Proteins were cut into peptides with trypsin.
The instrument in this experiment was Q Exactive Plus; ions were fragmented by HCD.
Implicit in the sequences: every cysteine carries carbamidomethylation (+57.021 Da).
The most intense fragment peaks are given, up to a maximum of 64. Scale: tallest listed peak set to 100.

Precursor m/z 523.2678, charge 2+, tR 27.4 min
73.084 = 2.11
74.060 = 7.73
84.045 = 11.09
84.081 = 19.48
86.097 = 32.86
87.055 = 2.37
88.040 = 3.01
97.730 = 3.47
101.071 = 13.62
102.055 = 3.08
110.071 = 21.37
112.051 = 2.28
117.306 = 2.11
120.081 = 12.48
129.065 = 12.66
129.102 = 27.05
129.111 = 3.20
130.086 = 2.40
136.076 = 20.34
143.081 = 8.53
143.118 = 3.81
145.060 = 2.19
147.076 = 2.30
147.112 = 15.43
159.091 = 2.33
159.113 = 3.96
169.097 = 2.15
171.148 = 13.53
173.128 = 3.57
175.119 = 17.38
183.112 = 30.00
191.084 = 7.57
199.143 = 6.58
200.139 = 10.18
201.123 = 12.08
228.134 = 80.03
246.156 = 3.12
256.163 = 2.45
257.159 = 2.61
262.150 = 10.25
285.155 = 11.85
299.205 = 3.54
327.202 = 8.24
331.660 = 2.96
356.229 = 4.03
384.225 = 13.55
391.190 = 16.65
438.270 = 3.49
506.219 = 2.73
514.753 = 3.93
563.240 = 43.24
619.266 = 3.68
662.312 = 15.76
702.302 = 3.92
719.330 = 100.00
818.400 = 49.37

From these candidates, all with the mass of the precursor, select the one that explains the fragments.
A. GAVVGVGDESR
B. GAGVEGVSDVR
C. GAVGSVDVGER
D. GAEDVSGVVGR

A, which is GAVVGVGDESR. Matched b and y ions: 13 for A, 3 for B, 5 for C and 2 for D.

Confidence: high
Annotation:
y1: 175.119
y2: 262.150
y3: 391.190
y4: 506.219
y5: 563.240
y6: 662.312
y6++: 331.660
y7: 719.330
y8: 818.400
b2: 129.065
b3: 228.134
b4: 327.202
b5: 384.225
y7-NH3: 702.302
a2: 101.071
a3: 200.139
a4: 299.205
a5: 356.229
precursor-NH3++: 514.753
internal VV-CO: 171.148
internal VV: 199.143
internal VVG: 256.163
imm. E-H2O: 84.045
imm. D: 88.040
imm. E: 102.055